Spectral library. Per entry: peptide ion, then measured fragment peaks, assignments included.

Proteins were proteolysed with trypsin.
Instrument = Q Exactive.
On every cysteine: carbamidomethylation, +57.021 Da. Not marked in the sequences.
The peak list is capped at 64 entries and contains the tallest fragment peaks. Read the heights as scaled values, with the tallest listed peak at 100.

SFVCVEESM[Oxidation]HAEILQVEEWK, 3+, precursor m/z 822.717
110.071 10 H immonium
117.102 8
120.080 31 F immonium
129.102 14 y1-H2O
130.086 8 y1-NH3
133.043 9 C(cam) immonium
136.061 95
136.075 15
147.112 12 y1
159.091 12 W immonium
175.118 6
191.118 13
207.112 100 a2
219.112 9
219.149 5
232.111 15 internal-VC-CO
235.107 72 b2
260.106 21 internal-VC
260.195 5
280.062 6
288.133 10
306.142 7
313.186 6
333.191 24 y2
334.173 14 b3
359.171 6 internal-VCV
407.267 6
433.128 25
462.232 6 y3
531.103 10
591.277 14 y4
611.069 7
690.355 7 y5
691.035 17
691.361 9 y11^2
723.392 10
746.952 11
818.400 6 y6
852.422 7
873.403 8
905.431 7 y15-CH4SO^2
912.446 8
928.423 7 y15-H2O^2
931.495 10 y7
937.432 20 y15^2
954.968 7 y16-CH4SO^2
955.461 9 y16-CH4SO^2 iso1
965.511 6
986.971 15 y16^2
987.957 7
1034.975 7 y17-CH4SO^2
1035.482 13 y17-CH4SO^2 iso1
1044.558 7 y8
1058.461 6 b18-H2O^2
1066.980 24 y17^2
1085.513 8
1116.514 7 y18^2
1117.022 13 y18^2 iso1
1173.598 9 y9
1182.555 11
1244.633 6 y10
1269.595 13
1381.699 6 y11
1427.673 6
How sure: confident, 99%

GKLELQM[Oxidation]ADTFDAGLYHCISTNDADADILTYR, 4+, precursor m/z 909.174
110.071 8 H immonium
120.081 28 F immonium
129.102 16
136.061 28
136.075 13 Y immonium
159.076 14 internal-AD-CO
175.118 25 y1
186.123 16 b2
187.071 18 internal-AD
230.076 17 internal-ND
302.097 16 internal-DAD
331.123 10 internal-TND
338.182 25 y2
418.155 12 internal-STND
428.248 14 b4
433.127 10
439.228 67 y3
541.335 9 b5
552.314 100 y4
611.068 8
665.396 69 y5
667.247 9
669.392 10 b6
683.314 9 b12^2
691.035 11
698.359 9
714.916 14
743.940 11
747.841 7
780.427 86 y6
851.459 68 y7
866.388 8 b23^3
887.457 8 b8
953.948 8 b17^2
966.486 100 y8
968.477 8
1002.493 15 b9
1020.474 8
1033.970 17 b18^2
1037.527 30 y9
1039.516 8
1044.995 8
1090.508 32 b19^2
1091.006 47 y19-NH3^2
1100.001 9
1103.530 10 b10
1125.031 12 b20-H2O^2
1125.518 16 b20-NH3^2
1134.025 19 b20^2
1152.540 18 y10
1153.563 11
1166.521 9
1175.539 14 b21-H2O^2
1176.526 8
1184.536 7 b21^2
1233.531 8
1241.559 8 b22^2
1242.068 13 b22^2 iso1
1266.586 8 y11
1267.567 9
1299.073 9 b23^2
1365.616 10 b12
1392.098 8 b25^2
1485.133 12 b27^2
How sure: confident, 99%

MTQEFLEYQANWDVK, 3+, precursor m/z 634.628
101.071 16 Q immonium
102.055 17 E immonium
104.053 7 M immonium
110.071 7
119.049 5
120.080 33 F immonium
129.102 14 y1-H2O
130.086 8 y1-NH3
132.083 9
133.060 5
136.061 28
136.075 100 Y immonium
147.112 17 y1
159.091 9 W immonium
160.079 7
175.119 8
177.102 18
181.097 7
186.087 5 internal-AN
199.179 4
201.123 5
215.138 5 internal-LE-CO
230.114 5 internal-TQ
233.164 9 internal-FL-CO
243.133 6 internal-LE
246.181 14 y2
247.107 13
258.107 8 internal-QE
261.159 6 internal-FL
274.116 7
275.100 6
288.201 7
292.127 12 internal-YQ
322.137 5
361.207 10 y3
388.146 5
390.202 4 internal-EFL
405.174 6 internal-QEF
434.130 5
487.189 5 internal-ANWD
490.196 12 b4
532.570 4
547.287 7 y4
637.260 13 b5
644.303 4 y5-NH3
661.325 14 y5
673.248 5
673.376 4
715.315 4
732.364 40 y6
820.412 4
843.391 12 y7-NH3
860.420 12 y7
861.407 6
879.389 7 b7
880.373 4
920.451 4
975.503 6
976.510 7
988.438 4
1023.052 5
1023.476 10 y8
1152.534 4 y9
1375.919 4
How sure: confident, 99%